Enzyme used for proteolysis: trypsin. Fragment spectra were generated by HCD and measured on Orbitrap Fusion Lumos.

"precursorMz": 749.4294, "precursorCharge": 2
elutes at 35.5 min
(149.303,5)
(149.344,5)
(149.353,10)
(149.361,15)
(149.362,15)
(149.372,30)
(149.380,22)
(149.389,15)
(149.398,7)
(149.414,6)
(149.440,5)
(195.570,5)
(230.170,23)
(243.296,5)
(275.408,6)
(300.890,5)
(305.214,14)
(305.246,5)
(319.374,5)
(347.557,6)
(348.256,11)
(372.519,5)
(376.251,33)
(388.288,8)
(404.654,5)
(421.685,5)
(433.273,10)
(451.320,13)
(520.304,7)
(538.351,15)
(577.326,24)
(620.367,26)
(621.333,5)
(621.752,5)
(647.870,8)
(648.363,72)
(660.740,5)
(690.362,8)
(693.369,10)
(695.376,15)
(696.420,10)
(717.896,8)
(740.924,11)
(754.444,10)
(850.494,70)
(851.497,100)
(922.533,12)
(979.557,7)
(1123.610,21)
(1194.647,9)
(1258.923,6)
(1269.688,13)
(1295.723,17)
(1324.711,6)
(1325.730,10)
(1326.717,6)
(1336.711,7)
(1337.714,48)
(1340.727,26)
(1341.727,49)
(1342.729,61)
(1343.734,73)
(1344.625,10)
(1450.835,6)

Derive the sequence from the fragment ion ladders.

Precursor m/z = 749.4294, charge = 2+, neutral mass = 1496.844 Da.

Starting from water plus a proton (19.018), the y series reads from the C-terminus:
y1 451.320: +432.302 = K(+304.21)
y2 538.351: +87.031 = S
y4 696.420: +158.069 = a gap that fits A + S, or G + T (order open)
y6 850.494: +154.074 = a gap that fits G + P (order open)
Whole peptide (MH+) minus the last y ion: 647.36 = a gap that this step does not resolve

Series: b; read from: N-terminus; start: a proton (1.007):
b1 376.251: +375.244 = A with the terminal +304.21
b2 433.273: +57.022 = G
b3 520.304: +87.031 = S
b4 577.326: +57.022 = G
b5 648.363: +71.037 = A

What the steps support is [+304.2071]-AGSGA<gap 154.074><gap 158.069>SK[+304.2071]; they leave the rest open.

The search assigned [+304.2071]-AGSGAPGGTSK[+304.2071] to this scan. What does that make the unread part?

154.074 = PG (calculated 154.074)
158.069 = GT (calculated 158.069)
Calculated mass 1496.844 Da; observed 1496.844 Da.

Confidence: 99%
Fragment annotation: 305.21 [whole tag]; 348.26 [a1+]; 376.25 [b1+]; 433.27 [b2+]; 451.32 [y1+]; 520.30 [b3+]; 538.35 [y2+]; 577.33 [b4+]; 620.37 [a5+]; 648.36 [b5+]; 696.42 [y4+]; 850.49 [y6+]